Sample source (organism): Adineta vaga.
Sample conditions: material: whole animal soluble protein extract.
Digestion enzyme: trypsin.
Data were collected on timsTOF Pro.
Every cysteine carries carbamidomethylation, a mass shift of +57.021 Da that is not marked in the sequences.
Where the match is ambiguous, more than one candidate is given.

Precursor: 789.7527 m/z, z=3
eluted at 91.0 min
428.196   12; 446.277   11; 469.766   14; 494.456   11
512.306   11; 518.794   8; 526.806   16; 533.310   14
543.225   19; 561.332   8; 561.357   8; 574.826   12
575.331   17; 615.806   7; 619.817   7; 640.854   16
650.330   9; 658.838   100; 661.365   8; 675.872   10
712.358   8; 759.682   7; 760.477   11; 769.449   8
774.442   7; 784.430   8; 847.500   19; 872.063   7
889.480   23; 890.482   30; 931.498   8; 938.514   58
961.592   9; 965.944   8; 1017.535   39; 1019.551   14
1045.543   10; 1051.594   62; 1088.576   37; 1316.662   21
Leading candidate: LLLTHSLCLPMAQDLQSWIK
Conf.: high
Modifications: only the fixed ones
Calculated monoisotopic mass: 2366.2490 Da
Intensity explained: 67%
Bonds covered: 10 of 19
Measured neutral mass: 2366.236 Da
Assigned peaks:
| m/z | ion |
|---|---|
| 428.196 | int. PMAQ |
| 446.277 | y3 |
| 469.766 | b8^2 |
| 533.310 | y4 |
| 543.225 | int. PMAQD |
| 574.826 | b10^2 |
| 650.330 | y11-NH3^2 |
| 658.838 | y11^2 |
| 661.365 | y5 |
| 675.872 | b12^2 |
| 760.477 | b7-H2O |
| 774.442 | y6 |
| 889.480 | y7 |
| 938.514 | b8 |
| 1017.535 | y8 |
| 1045.543 | b18-H2O^2 |
| 1051.594 | b9 |
| 1088.576 | y9 |
| 1316.662 | y11 |